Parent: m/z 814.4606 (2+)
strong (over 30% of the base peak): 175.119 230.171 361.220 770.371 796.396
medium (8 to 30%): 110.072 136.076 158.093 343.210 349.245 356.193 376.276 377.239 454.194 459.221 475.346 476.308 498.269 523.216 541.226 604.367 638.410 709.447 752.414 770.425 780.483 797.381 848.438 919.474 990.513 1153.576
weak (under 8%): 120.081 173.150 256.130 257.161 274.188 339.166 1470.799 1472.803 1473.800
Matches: {"[TMT6plex]-FVQEDAAYVK[TMT6plex]": "99%"}
Molecular formula: C70[13C]8H120N14[15N]2O21
Calculated mass: 1626.9023 Da
Error: +2.7 ppm
Share of listed intensity explained: 41%
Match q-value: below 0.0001
Protein: Protein HGH1 homolog (CG6073, Q9VBG6)
Explained peaks: 376.276 -> y_1 | 475.346 -> y_2 | 638.410 -> y_3 | 709.447 -> y_4 | 780.483 -> y_5 | 377.239 -> b_1 | 476.308 -> b_2 | 604.367 -> b_3 | 848.438 -> b_5 | 919.474 -> b_6 | 990.513 -> b_7 | 1153.576 -> b_8 | 349.245 -> a_1 | 120.081 -> Imm-F | 136.076 -> Imm-Y | 230.171 -> intact tag

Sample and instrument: Species sampled: Drosophila melanogaster. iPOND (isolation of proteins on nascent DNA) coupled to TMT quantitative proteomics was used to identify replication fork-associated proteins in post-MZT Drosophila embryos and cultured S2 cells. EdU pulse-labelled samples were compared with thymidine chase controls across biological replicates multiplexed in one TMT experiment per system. Recorded for this sample: extract: iPOND streptavidin pull-down of EdU-labelled nascent chromatin; multiplexed conditions: EdU pulse and thymidine chase replicates. Peptides were produced with trypsin as the protease. Frag. method: HCD.